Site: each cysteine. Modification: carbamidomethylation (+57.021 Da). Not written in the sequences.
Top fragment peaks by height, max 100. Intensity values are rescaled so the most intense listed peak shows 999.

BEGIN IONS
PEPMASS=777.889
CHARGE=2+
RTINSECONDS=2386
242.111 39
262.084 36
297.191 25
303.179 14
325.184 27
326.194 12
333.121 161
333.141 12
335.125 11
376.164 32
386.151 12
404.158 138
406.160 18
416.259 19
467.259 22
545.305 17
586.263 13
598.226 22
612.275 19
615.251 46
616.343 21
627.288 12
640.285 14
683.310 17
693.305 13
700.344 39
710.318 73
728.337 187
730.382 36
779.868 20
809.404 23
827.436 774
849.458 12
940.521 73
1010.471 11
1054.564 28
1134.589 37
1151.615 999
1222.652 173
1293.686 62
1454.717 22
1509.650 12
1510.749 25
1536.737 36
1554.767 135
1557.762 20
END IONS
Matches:
  TCAAPNIPNAEIQR - near certain
Molecular formula: C64H107N21O22S; Share of listed intensity explained: 89%; Backbone bonds with an ion: 11 of 13; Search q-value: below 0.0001; Source protein: Sushi domain-containing protein (A0A8C2G7J7); Protein positions: 431-444
Explained peaks:
b2	262.084
y2	303.179
internal PNI	325.184
b3	333.121
a4	376.164
b4-H2O	386.151
b4	404.158
y3	416.259
y4	545.305
b6-NH3	598.226
b6	615.251
y5	616.343
a7	700.344
b7-H2O	710.318
b7	728.337
y6	730.382
y7	827.436
y8	940.521
b10	1010.471
y9	1054.564
y10-NH3	1134.589
y10	1151.615
y11	1222.652
y12	1293.686
precursor	1554.767

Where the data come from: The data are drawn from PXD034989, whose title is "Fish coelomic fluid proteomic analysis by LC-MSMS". Digestion protease: trypsin. Note that the instrument was timsTOF Pro.